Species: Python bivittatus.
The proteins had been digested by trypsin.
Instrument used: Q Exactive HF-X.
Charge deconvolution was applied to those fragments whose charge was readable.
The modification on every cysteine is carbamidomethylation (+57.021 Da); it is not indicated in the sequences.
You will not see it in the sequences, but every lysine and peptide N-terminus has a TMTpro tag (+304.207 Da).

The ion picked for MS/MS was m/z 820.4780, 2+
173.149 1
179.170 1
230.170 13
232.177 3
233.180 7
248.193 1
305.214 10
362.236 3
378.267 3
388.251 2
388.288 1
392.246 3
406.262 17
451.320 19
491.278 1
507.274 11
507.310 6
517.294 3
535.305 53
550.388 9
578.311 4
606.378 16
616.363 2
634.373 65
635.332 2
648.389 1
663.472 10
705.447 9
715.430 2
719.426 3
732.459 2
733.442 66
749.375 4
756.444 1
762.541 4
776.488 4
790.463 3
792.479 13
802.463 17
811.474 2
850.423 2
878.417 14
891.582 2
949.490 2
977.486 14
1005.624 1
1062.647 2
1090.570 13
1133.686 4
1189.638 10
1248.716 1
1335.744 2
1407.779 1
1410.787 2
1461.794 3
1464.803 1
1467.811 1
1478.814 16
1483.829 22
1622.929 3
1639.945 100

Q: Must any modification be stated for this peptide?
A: None to report.

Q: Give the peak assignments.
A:
451.320	y(1)
550.388	y(2)
663.472	y(3)
762.541	y(4)
891.582	y(5)
1005.624	y(6)
1062.647	y(7)
1133.686	y(8)
1248.716	y(9)
392.246	b(1)
507.274	b(2)
578.311	b(3)
635.332	b(4)
749.375	b(5)
878.417	b(6)
977.486	b(7)
1090.570	b(8)
1189.638	b(9)
850.423	a(6)
949.490	a(7)
811.474	precursor-H2O^2
1639.945	precursor
305.214	cleaved tag

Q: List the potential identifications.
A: SDAGNEVLVK
Estimated confidence: 0.99

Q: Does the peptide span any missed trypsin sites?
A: No, none.